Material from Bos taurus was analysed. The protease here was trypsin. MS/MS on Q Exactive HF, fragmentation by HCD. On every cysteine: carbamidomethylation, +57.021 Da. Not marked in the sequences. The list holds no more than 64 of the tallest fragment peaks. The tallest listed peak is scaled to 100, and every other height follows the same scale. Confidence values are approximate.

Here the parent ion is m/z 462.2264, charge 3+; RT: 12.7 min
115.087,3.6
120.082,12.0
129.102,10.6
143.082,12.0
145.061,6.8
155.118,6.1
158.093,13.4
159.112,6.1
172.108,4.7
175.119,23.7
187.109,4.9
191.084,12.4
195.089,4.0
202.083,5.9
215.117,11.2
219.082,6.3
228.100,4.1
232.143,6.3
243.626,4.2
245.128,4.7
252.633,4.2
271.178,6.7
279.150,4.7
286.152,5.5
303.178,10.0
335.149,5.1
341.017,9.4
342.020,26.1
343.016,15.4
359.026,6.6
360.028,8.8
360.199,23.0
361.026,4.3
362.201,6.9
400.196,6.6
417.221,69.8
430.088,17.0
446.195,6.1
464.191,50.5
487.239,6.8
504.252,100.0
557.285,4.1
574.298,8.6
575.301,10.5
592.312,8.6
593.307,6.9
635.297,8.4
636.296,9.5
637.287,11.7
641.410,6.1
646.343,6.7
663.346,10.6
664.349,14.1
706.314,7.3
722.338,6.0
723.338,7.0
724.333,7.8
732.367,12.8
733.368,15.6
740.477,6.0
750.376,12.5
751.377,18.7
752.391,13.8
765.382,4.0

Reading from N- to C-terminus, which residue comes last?
That is arginine (R).

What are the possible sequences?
{"KAAFSSASMSGGAGR": "confident, 99%"}

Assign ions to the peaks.
115.087: int. AA-28
120.082: immonium F
143.082: int. AA
145.061: int. SG
158.093: y(1)-17
175.119: y(1)
191.084: int. SM-28
202.083: int. SGG
215.117: y(2)-17
219.082: int. SM
232.143: y(2)
243.626: y(6)-18^2+
252.633: y(6)^2+
271.178: b(3)
286.152: y(3)-17
303.178: y(3)
360.199: y(4)
400.196: y(5)-17
417.221: y(5)
504.252: y(6)
574.298: b(6)-18
592.312: b(6)
635.297: y(7)
663.346: b(7)
722.338: y(8)
732.367: b(8)-18
750.376: b(8)

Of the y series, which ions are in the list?
y1, y2, y3, y4, y5, y6, y7 and y8.

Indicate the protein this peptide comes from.
KRT4 protein (KRT4, A4IFP2), residues 27 to 41.

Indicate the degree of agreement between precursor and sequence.
+0.6 ppm, based on a calculated m/z of 462.2261.